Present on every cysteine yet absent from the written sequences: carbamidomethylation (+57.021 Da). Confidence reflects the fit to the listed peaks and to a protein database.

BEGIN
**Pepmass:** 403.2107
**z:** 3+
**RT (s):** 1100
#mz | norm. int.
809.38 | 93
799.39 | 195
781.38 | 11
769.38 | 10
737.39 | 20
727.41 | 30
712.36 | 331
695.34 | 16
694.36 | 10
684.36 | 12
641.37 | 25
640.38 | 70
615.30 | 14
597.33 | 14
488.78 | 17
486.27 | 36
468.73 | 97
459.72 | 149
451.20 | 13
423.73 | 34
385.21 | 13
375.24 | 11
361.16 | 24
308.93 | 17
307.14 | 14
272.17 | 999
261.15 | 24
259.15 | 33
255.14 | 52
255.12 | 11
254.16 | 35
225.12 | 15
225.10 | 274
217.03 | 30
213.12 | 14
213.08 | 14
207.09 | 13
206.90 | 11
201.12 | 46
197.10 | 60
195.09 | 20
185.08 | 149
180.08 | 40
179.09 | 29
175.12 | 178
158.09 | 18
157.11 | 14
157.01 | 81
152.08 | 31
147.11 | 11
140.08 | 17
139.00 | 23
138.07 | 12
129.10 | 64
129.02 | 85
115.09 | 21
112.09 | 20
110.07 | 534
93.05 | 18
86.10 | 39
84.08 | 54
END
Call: HSPETLRDPR, probability 90%
Modified residues: none
Formula: C50H82N18O17
Calculated mass: 1206.6105 Da
Explained intensity: 66%
Backbone bonds with an ion: 3 of 9
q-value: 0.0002
Protein match: Catalase (BATR1942_17275, A0ABM5M2Q5)
Protein positions: 134-143
Assigned peaks:
- 175.12: y1
- 272.17: y2
- 225.10: b2
- 468.73: b8^2+
- 157.11: y1-18
- 158.09: y1-17
- 254.16: y2-18
- 255.14: y2-17
- 207.09: b2-18
- 459.72: b8-18^2+
- 197.10: a2
- 486.27: int(TLRD)
- 597.33: int(PETLR)
- 712.36: int(PETLRD)
- 86.10: immonium L/I
- 110.07: immonium H
- 112.09: immonium R-17

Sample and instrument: The sample under study is from Bacillus atrophaeus ATCC 9372. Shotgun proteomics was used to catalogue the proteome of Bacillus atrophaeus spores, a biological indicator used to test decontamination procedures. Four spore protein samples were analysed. Sample conditions: strain: ATCC 9372; material: spores; extract: SDS-PAGE single band, trypsin digest. Digestion protease: trypsin. Which instrument? Q Exactive HF.